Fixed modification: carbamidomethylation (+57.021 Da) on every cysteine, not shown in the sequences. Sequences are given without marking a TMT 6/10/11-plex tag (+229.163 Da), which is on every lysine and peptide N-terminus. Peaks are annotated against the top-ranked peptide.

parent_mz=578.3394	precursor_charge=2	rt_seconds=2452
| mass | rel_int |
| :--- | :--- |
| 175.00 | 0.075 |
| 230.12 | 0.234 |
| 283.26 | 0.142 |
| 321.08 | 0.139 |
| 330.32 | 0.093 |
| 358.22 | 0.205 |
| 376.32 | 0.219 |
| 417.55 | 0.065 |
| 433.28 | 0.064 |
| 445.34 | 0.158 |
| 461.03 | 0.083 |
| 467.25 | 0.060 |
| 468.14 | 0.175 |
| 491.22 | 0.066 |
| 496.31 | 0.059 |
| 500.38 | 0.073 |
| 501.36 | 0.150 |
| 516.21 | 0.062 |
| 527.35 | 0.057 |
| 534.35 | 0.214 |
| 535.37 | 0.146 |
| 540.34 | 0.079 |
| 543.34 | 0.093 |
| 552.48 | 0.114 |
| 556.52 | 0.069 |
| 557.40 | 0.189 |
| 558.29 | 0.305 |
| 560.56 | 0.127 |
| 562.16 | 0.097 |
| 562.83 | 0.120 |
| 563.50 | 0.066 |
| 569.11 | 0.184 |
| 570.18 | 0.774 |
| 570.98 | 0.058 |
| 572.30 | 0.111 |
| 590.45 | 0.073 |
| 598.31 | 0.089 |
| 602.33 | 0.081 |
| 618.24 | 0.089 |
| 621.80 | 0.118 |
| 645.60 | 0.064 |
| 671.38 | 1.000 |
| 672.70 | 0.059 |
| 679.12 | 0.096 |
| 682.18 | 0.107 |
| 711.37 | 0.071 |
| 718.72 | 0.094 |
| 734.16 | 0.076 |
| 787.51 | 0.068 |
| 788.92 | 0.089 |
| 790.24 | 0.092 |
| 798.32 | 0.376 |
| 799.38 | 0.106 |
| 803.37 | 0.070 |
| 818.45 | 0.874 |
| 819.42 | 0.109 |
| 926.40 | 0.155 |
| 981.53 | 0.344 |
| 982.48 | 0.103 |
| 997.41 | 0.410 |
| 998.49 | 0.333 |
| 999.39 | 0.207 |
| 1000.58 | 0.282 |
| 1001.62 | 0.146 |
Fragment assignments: 175.00 -> y1 +R | 598.31 -> y4 +IFY | 711.37 -> y5 +L | 798.32 -> y6 +S | 358.22 -> b1 +Q | 445.34 -> b2 +S | 558.29 -> b3 +L | 671.38 -> b4 +I | 818.45 -> b5 +F | 981.53 -> b6 +Y | 321.08 -> y2-17 | 467.25 -> y3-18 | 468.14 -> y3-17 | 540.34 -> b3-18 | 330.32 -> a1 | 570.18 -> precursor-17^2 | 799.38 -> y6 isotope | 819.42 -> b5 isotope | 982.48 -> b6 isotope
Sequence: QSLIFYR
Probability: 0.99
Mods: only the fixed ones
Elemental formula: C52[13C]4H87N12[15N]O13
Cleavages seen: 6 of 6
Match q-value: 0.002
Source protein: Pleckstrin homology domain-containing family J member 1 (Plekhj1, Q9D240)
Residues: 113-119
Neutral mass: 1154.664 Da
Order not shown by the fragments: none

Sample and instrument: Species listed for the study: Homo sapiens and Mus musculus. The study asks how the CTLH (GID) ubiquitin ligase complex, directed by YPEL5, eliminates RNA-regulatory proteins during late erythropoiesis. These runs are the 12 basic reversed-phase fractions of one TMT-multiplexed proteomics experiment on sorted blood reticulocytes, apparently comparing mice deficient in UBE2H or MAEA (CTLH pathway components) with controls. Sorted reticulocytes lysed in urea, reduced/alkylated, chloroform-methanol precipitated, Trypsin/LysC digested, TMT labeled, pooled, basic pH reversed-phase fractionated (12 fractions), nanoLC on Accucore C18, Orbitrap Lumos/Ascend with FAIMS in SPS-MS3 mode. Sample conditions: material: sorted blood reticulocytes; method: TMT multiplexed, SPS-MS3 with FAIMS; fraction: BPRP fraction 02. Proteolysis was carried out with trypsin. The peptide ions were fragmented by CID. Fragment m/z values are accurate only to about 0.5.